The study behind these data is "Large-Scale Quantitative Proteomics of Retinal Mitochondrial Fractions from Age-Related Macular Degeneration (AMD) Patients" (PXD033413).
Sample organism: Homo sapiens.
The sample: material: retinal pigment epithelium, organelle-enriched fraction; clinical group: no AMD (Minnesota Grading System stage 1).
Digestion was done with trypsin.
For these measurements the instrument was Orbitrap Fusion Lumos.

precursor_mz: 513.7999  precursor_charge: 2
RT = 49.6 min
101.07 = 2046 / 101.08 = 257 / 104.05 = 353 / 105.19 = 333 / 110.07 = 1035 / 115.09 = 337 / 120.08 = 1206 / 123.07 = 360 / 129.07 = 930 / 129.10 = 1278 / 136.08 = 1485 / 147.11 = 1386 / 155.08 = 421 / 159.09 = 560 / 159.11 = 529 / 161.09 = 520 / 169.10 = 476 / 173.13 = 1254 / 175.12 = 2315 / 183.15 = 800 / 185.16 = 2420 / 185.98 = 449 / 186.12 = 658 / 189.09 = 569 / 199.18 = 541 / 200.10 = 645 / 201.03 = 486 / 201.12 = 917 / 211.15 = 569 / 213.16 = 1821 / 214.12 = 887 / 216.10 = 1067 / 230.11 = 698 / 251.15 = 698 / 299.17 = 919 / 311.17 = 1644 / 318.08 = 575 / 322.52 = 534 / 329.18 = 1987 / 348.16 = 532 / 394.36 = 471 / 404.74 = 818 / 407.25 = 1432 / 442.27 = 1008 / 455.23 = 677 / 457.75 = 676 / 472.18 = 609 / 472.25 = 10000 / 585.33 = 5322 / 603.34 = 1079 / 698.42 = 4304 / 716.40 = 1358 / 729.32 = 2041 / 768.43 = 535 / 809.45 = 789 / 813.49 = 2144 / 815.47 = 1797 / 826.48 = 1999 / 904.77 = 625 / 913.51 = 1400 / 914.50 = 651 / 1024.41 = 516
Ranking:
  LSQLLPAER [secure, 99%]
PTMs: none
Molecular formula: C45H79N13O14
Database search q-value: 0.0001
Organism: Homo sapiens
Measured neutral mass: 1025.585 Da
Residues the ladder does not order: P6-E8
What each peak is:
101.07	imm Q
169.10	internal-PA
173.13	a2
175.12	y1
183.15	internal-LP-CO
201.12	b2
211.15	internal-LP
216.10	internal-SQ
311.17	b3-H2O
329.18	b3
404.74	y7-H2O(2+)
442.27	b4
455.23	y4-NH3
472.25	y4
585.33	y5
698.42	y6
809.45	y7-NH3
826.48	y7
913.51	y8